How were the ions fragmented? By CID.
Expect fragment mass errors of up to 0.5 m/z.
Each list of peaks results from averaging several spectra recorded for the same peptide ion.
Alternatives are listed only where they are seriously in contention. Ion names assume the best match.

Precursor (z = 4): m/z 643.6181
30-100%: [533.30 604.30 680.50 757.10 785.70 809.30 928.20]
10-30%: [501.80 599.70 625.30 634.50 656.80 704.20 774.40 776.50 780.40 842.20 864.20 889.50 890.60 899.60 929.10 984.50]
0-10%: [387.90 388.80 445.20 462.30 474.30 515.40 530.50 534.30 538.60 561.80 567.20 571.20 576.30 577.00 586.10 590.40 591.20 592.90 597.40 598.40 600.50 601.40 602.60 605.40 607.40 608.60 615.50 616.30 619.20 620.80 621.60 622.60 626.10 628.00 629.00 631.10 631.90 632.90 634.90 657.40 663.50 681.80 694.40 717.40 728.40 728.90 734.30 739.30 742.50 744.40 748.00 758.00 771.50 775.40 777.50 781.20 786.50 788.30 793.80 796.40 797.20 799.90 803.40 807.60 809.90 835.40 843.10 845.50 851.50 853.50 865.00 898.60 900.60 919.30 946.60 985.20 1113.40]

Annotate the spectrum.
y4 at 462.30, y5 +A at 533.30, y6 +A at 604.30, y7 +I at 717.40, y8 +G at 774.40, y9 +A at 845.50, y14++ at 728.40, y15++ +G at 757.10, y16++ +G at 785.70, y17++ +L at 842.20, y17+++ at 561.80, b9 at 889.50, b10++ +L at 501.80, b11++ +G at 530.50, b16++ at 807.60, b17++ +L at 864.20, b18++ +A at 899.60, b19++ +G at 928.20, y4-NH3 at 445.20, b8 or y16-H2O++ at 776.50, b20++ or b10-H2O at 984.50, y5 13C at 534.30, y6 13C at 605.40, y8 13C at 775.40, b9 13C at 890.60

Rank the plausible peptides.
IPLPGQGILLGGDRPELAGIAADLSK (99%)

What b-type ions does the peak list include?
b9, b10, b11, b16, b17, b18 and b19.

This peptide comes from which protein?
Carbamoyl phosphate synthase arginine-specific large chain, mitochondrial (arg4, O94313), residues 1016 to 1041.

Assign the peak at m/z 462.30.
m/z: 462.30 | Ion: y4 | Description: the last 4 residues (DLSK), charge 1+